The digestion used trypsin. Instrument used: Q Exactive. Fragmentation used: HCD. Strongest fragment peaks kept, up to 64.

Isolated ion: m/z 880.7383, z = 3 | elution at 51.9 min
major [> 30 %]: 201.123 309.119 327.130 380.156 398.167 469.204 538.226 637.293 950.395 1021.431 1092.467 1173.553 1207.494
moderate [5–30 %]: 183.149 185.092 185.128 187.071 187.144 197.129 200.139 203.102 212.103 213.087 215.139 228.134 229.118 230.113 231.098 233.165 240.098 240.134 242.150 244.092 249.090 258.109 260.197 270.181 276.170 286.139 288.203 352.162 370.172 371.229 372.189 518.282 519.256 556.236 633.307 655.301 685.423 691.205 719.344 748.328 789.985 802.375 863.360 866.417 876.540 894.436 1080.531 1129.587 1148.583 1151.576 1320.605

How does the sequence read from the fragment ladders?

The precursor at m/z 880.7383 with charge 3+ has a neutral mass of 2639.193 Da.

Start at 19.018 (water plus a proton) and follow the y series from the C-terminus:
y2 260.197: +241.179 = perhaps K + L/I (order unknown)
y4 518.282: +258.085 = tentatively E + E
y5 633.307: +115.025 = D
y6 748.328: +115.021 = D
y7 863.360: +115.032 = D
y8 950.395: +87.035 = S
y9 1021.431: +71.036 = A
y10 1092.467: +71.036 = A
y11 1207.494: +115.027 = D
From the last y ion to the whole peptide (MH+): 1432.71 = a stretch of undetermined residues

b series from the N-terminal end, starting value H+ (1.007):
b ion 240.098: +239.091 = a stretch of undetermined residues
b ion 327.130: +87.032 = S
b ion 398.167: +71.037 = A
b ion 469.204: +71.037 = A
b ion 556.236: +87.032 = S
b ion 655.301: +99.065 = V
b ion 802.375: +147.074 = F
b ion 1173.553: +371.178 = a stretch of undetermined residues

From b 1173.553, y 1207.494 and the neutral mass: 260.16 = perhaps F + L/I (order unknown)

Reading, N- to C-terminus: <gap 239.091>SAASVF<gap 371.178><gap 260.16>DAASDDD<gap 258.085><gap 241.179> (unresolved stretches are given as masses).

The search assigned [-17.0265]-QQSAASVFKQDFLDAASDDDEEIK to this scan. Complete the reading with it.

239.091: [-17.0265]-QQ, 239.091 by calculation
371.178: KQD, 371.180 by calculation
260.16: FL, 260.152 by calculation
258.085: EE, 258.085 by calculation
241.179: IK, 241.179 by calculation
The whole peptide comes to 2639.187 Da, against 2639.193 measured.

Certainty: very high
Annotation: 187.07 int DA, 201.12 int LD-28, 212.10 a2, 229.12 int LD, 230.11 int SAA, 240.10 b2, 244.09 int QD, 258.11 int DAA, 260.20 y2, 276.17 int FK, 309.12 b3-18, 327.13 b3, 370.17 a4, 371.23 y3-18, 372.19 int KQD, 380.16 b4-18, 398.17 b4, 469.20 b5, 518.28 y4, 519.26 int FKQD, 538.23 b6-18, 556.24 b6, 633.31 y5, 637.29 b7-18, 655.30 b7, 748.33 y6, 802.38 b8, 863.36 y7, 950.40 y8, 1021.43 y9, 1092.47 y10, 1173.55 b11, 1207.49 y11, 1320.61 precursor^2